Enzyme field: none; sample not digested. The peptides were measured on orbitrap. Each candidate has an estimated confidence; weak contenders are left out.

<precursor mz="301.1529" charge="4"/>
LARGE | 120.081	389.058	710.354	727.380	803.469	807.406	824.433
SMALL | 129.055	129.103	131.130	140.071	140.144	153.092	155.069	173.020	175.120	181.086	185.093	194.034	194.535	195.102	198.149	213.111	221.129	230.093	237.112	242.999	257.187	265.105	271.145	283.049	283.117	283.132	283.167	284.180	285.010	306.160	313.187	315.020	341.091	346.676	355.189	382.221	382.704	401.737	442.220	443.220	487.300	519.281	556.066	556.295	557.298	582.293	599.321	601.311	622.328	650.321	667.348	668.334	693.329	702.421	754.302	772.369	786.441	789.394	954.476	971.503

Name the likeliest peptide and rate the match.
ETFPQRHMR, 99%

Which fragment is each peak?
{"120.081": "imm(F)", "175.120": "y1", "306.160": "y2", "382.221": "int(PQR)", "443.220": "y3", "519.281": "int(PQRH)", "582.293": "y4-NH3", "599.321": "y4", "650.321": "int(PQRHM)", "710.354": "y5-NH3", "727.380": "y5", "807.406": "y6-NH3", "824.433": "y6", "954.476": "y7-NH3", "971.503": "y7"}

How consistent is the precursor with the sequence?
By calculation the m/z is 301.1528, which means an error of +0.2 ppm.

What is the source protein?
Zinc finger protein RFP (TRIM27, P14373), residues 58 to 66.